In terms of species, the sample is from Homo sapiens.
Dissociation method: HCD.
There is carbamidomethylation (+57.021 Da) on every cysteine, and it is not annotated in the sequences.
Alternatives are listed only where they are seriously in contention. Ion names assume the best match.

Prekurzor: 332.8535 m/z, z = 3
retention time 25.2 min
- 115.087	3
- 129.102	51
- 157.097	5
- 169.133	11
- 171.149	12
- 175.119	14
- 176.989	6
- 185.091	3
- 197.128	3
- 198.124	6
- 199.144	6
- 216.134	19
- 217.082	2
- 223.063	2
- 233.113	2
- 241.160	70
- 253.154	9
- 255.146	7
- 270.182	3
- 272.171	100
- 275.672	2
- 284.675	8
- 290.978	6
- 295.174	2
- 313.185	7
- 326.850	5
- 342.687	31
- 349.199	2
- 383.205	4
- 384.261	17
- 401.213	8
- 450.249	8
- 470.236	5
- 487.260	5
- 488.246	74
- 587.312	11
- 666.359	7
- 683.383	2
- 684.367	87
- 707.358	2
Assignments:
y1 +R: 175.119
y2 +P: 272.171
y3 +Q[Deamidated]: 401.213
y4 +S: 488.246
y5 +V: 587.312
y6 +P: 684.367
y6^2: 342.687
y8^2 +SK: 450.249
b2 +PS: 185.091
b3 +K: 313.185
b3^2: 157.097
y2-NH3: 255.146
y3-H2O: 383.205
y4-H2O: 470.236
y6-H2O: 666.359
b3-H2O: 295.174
prec-H2O^3: 326.850
internal PV-CO: 169.133
internal PV: 197.128
internal SK-H2O: 198.124
internal SK: 216.134
internal SQ[Deamidated]: 217.082
Putative IDs:
1. PSKPVSQ[Deamidated]PR	0.99
Elemental formula: C43H73N13O14
Calculated monoisotopic mass: 995.5400 Da
Mass error: -1.3 ppm
Species: Homo sapiens